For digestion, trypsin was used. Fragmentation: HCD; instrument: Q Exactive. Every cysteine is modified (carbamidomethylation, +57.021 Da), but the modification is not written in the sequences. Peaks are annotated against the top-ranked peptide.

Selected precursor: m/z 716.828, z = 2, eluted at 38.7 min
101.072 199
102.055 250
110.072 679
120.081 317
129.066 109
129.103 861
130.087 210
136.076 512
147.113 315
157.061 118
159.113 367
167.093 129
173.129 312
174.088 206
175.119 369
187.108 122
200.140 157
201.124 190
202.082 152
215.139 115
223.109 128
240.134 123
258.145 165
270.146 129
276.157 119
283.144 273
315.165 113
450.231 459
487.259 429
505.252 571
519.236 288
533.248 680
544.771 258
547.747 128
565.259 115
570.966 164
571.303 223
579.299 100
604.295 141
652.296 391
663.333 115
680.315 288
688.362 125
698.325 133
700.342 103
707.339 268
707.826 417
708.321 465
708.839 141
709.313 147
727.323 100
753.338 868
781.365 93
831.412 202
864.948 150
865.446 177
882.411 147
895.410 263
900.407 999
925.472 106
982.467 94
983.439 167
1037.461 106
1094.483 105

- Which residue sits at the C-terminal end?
  R, that is, arginine.

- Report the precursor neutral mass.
  M = (m/z − 1.00728) × 2 = 1431.641 Da.

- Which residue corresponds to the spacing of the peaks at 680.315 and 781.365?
  The residue matching the gap of 101.050 is threonine (T), residue mass 101.048.

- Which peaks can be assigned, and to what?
  101.072,Imm-Q
110.072,Imm-H
120.081,Imm-F
175.119,y_1
450.231,y_4
505.252,a_5
519.236,y_9++
533.248,b_5
547.747,y_10++
565.259,y_5
604.295,y_11++
652.296,y_6
680.315,b_6
707.826,prec-H2O++
708.321,prec-NH3++
753.338,y_7
781.365,b_7
900.407,y_8
1037.461,y_9
1094.483,y_10

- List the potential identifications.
  1. [Gln->pyro-Glu]-QNLGHFTSDTSSR (secure)

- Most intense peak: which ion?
  The peak at m/z 900.407 belongs to y_8, i.e. the last 8 residues (FTSDTSSR), charge 1+.

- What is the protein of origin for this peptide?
  Tomoregulin-1 (TMEFF1, Q8IYR6, Homo sapiens), residues 366 to 378; number of other genes with the same peptide: 1.